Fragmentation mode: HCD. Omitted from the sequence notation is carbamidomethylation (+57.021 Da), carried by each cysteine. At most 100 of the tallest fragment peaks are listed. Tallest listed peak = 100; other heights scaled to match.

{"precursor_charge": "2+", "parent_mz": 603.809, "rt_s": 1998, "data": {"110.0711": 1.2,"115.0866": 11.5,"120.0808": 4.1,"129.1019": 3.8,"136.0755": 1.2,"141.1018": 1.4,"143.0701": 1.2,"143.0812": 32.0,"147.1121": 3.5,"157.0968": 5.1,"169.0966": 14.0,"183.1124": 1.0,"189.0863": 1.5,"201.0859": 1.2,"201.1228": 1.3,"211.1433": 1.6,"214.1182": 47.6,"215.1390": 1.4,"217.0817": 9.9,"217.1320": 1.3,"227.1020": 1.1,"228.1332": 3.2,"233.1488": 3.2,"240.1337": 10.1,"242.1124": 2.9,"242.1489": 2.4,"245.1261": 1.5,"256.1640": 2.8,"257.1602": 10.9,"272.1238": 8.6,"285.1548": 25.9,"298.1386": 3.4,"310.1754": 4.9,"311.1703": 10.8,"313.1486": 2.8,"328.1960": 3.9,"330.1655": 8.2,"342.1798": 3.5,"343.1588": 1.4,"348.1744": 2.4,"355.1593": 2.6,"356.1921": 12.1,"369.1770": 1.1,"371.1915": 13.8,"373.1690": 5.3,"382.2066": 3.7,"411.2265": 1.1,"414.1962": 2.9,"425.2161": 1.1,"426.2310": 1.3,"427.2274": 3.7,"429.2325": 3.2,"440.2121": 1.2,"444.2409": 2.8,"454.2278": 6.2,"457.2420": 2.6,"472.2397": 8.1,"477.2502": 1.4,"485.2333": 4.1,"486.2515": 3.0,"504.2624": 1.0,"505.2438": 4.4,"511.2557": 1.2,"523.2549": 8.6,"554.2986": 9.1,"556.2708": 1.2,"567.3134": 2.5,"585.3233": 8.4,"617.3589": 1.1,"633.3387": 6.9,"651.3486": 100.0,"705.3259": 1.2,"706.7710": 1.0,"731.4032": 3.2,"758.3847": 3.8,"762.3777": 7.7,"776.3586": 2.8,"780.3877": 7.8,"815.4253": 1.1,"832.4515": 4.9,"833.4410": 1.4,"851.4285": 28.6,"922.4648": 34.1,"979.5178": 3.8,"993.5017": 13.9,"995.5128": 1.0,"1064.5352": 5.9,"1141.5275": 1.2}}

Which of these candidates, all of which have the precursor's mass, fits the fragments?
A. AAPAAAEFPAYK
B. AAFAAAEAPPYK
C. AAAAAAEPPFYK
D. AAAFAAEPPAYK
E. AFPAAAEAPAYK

Selected: C, AAAAAAEPPFYK.

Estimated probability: 99%
Ion assignments: 115.0866: a2; 120.0808: Imm-F; 129.1019: y1-H2O; 136.0755: Imm-Y; 143.0812: b2; 147.1121: y1; 201.0859: int. AE; 214.1182: b3; 217.1320: int. PF-CO; 227.1020: int. EP; 245.1261: int. PF; 257.1602: a4; 272.1238: int. AAE; 285.1548: b4; 298.1386: int. AEP; 310.1754: y2; 328.1960: a5; 342.1798: int. PPF; 343.1588: int. AAAE; 356.1921: b5; 369.1770: int. AAEP; 427.2274: b6; 440.2121: y3-NH3; 457.2420: y3; 505.2438: int. PPFY; 554.2986: y4; 556.2708: b7; 651.3486: y5; 762.3777: y6-H2O; 780.3877: y6; 851.4285: y7; 922.4648: y8; 993.5017: y9; 1064.5352: y10